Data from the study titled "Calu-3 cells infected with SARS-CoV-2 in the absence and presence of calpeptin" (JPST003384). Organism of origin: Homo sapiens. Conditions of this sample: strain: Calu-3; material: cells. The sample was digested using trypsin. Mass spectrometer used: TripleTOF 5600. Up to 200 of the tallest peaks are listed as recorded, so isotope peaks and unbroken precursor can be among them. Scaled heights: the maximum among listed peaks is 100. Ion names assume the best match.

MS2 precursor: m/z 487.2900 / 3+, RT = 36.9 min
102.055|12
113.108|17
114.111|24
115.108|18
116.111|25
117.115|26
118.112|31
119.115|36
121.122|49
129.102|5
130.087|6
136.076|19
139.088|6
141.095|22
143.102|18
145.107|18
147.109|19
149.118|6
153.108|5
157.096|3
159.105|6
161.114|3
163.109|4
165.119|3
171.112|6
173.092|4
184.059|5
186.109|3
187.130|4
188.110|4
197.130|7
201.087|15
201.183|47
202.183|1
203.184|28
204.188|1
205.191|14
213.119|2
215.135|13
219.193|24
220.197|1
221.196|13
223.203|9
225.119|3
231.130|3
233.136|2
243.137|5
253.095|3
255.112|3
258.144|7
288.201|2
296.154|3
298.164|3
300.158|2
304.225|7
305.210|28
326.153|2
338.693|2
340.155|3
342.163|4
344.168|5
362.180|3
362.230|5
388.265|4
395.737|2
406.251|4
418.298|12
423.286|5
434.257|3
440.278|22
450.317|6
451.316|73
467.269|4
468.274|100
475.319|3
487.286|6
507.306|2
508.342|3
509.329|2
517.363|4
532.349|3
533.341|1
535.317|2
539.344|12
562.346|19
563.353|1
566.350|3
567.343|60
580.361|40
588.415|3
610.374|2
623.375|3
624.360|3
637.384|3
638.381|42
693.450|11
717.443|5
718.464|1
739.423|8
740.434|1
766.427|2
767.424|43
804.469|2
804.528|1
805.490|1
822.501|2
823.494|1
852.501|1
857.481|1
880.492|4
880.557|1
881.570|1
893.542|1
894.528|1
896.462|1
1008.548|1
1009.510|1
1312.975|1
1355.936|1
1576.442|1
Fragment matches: y1+ = 451.32; y2+ = 580.36; y3+ = 693.45; y4+ = 822.50; y5+ = 893.54; b1+ = 468.27; b2+ = 567.34; b3+ = 638.38; b4+ = 767.42; b5+ = 880.49; y2-H2O+ = 562.35; y4-H2O+ = 804.47; a1+ = 440.28; a2+ = 539.34; int. VA = 171.11; int. AE-CO = 173.09; int. AE = 201.09; int. VAE = 300.16; imm. E = 102.06; imm. Y = 136.08; intact tag = 305.21; reporter = 113.11; reporter = 114.11; reporter = 115.11; reporter = 116.11; reporter = 117.12; reporter = 118.11; reporter = 119.12; reporter = 121.12; y2-H2O+ M+1 = 563.35
Call: [iTRAQ8plex]-YVAEIEK[iTRAQ8plex] - 99%
Modifications: an iTRAQ 8-plex tag on the N-terminus and an iTRAQ 8-plex tag on K7 | Precursor mass error: -4.2 ppm | Intensity explained: 61%